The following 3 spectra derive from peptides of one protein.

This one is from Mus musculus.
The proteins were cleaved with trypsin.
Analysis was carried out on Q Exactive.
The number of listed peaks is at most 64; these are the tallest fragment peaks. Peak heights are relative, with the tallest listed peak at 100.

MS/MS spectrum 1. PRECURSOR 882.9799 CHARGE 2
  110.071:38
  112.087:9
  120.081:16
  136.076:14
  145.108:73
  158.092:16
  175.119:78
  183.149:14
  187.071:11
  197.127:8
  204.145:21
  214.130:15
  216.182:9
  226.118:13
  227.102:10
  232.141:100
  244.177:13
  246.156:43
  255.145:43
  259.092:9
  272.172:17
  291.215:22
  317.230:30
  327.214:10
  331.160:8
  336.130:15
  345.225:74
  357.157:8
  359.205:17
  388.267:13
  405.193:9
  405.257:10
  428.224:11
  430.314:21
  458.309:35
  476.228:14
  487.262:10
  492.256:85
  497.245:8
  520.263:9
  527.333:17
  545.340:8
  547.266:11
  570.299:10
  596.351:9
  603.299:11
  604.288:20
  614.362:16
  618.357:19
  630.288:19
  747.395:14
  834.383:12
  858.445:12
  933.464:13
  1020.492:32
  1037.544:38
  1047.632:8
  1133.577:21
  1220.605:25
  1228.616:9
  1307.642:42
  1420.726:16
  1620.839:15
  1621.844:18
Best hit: [iTRAQ4plex]-SILSSLSGEELQTTR
P(correct): 0.99
Lower-ranked matches: n/a
Ions assigned:
m/z 232.14: b1
m/z 175.12: y1
m/z 345.23: b2
m/z 145.11: whole tag
m/z 1307.64: y12
m/z 458.31: b3
m/z 1020.49: y9
m/z 317.23: a2
m/z 1220.61: y11
m/z 204.15: a1
m/z 1133.58: y10
m/z 430.31: a3
m/z 618.36: y5
m/z 527.33: b4-H2O
m/z 359.21: y3-H2O
m/z 158.09: y1-NH3
m/z 1420.73: y13
m/z 614.36: b5-H2O
m/z 747.40: y6
m/z 933.46: y8
m/z 187.07: internal GE
m/z 487.26: y4-H2O
m/z 327.21: b2-H2O
m/z 112.09: immonium R-NH3
m/z 259.09: internal EE
m/z 331.16: internal QTT
m/z 545.34: b4

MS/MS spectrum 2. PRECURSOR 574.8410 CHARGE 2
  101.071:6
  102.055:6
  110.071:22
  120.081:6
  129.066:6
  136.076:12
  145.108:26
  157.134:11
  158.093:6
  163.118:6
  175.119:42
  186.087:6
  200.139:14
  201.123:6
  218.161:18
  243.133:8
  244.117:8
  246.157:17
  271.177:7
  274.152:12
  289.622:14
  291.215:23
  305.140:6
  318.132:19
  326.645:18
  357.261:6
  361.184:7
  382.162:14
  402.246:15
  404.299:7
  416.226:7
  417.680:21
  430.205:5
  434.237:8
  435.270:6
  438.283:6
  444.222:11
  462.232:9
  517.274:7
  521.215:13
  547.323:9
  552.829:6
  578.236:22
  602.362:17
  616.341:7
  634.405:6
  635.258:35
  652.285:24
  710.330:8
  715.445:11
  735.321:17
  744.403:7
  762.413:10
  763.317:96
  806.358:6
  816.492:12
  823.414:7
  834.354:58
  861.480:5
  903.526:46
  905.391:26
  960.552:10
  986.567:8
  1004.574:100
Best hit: [iTRAQ4plex]-TSTLSQVLR
P(correct): 0.99
Lower-ranked matches: n/a
Ions assigned:
m/z 903.53: y8
m/z 175.12: y1
m/z 145.11: whole tag
m/z 218.16: a1
m/z 246.16: b1
m/z 602.36: y5
m/z 816.49: y7
m/z 715.45: y6
m/z 762.41: b6
m/z 547.32: b4
m/z 434.24: b3
m/z 616.34: b5-H2O
m/z 271.18: y2-NH3
m/z 744.40: b6-H2O
m/z 416.23: b3-H2O
m/z 158.09: y1-NH3
m/z 101.07: immonium Q
m/z 861.48: b7

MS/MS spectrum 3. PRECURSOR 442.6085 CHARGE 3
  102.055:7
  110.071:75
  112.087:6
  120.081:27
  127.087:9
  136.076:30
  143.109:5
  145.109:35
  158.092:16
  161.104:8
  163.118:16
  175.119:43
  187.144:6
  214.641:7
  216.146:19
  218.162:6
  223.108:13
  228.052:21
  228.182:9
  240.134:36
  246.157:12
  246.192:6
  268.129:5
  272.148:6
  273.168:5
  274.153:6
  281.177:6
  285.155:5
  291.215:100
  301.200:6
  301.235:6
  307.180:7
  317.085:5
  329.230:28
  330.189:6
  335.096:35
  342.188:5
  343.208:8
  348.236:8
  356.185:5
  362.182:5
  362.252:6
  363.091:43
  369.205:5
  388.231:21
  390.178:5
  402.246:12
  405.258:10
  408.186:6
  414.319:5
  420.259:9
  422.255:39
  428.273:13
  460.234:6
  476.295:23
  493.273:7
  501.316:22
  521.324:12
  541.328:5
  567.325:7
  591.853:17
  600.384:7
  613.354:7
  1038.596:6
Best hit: [iTRAQ4plex]-TAALVLHGQK[iTRAQ4plex]
P(correct): 0.99
Lower-ranked matches: n/a
Ions assigned:
m/z 291.22: y1
m/z 110.07: immonium H
m/z 145.11: whole tag
m/z 476.30: y3
m/z 501.32: b4
m/z 388.23: b3
m/z 402.25: y2-NH3
m/z 246.16: b1
m/z 600.38: b5
m/z 307.18: y4(2+)
m/z 613.35: y4
m/z 218.16: a1

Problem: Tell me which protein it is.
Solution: Protein FAM114A2 (Fam114a2, Q8VE88).

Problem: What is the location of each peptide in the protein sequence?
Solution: TSTLSQVLR (201-209), SILSSLSGEELQTTR (262-276), TAALVLHGQK (392-401).

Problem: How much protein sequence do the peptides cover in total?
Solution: 34 of 497 residues, which is 7%.